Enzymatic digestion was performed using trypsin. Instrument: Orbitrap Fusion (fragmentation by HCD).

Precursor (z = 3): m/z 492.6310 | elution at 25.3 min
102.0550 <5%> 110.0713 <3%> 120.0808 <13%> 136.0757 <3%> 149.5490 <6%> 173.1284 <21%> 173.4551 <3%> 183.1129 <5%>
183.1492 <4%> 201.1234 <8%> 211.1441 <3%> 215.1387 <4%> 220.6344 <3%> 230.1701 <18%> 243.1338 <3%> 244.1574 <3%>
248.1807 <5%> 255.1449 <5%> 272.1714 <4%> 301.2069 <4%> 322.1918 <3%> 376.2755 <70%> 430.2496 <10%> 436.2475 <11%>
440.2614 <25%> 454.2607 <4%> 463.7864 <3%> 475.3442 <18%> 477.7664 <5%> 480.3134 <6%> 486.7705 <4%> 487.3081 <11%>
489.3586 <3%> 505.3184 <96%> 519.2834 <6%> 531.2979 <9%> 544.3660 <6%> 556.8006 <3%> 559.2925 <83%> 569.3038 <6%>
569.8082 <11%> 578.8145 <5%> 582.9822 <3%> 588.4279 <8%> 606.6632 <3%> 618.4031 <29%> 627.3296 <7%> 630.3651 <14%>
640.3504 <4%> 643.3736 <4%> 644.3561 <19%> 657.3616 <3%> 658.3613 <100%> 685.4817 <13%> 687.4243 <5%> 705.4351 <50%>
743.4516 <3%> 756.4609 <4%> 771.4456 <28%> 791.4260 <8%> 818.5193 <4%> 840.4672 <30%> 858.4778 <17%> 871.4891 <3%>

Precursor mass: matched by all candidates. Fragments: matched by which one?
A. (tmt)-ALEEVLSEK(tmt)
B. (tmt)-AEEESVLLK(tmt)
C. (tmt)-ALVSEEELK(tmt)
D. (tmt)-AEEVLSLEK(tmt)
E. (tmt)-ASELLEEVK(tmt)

Option D.

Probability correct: 99%
Matched peaks: 102.0550 imm E, 173.1284 internal-LS-CO, 183.1129 internal-LS-H2O, 201.1234 internal-LS, 215.1387 internal-LE-CO, 230.1701 tag ion, 243.1338 internal-LE, 244.1574 y(2)-H2O++, 301.2069 b(1)+, 376.2755 y(1)+, 430.2496 b(2)+, 487.3081 y(2)-H2O+, 505.3184 y(2)+, 531.2979 a(3)+, 559.2925 b(3)+, 618.4031 y(3)+, 630.3651 a(4)+, 640.3504 b(4)-H2O+, 658.3613 b(4)+, 687.4243 y(4)-H2O+, 705.4351 y(4)+, 743.4516 a(5)+, 771.4456 b(5)+, 818.5193 y(5)+, 840.4672 b(6)-H2O+, 858.4778 b(6)+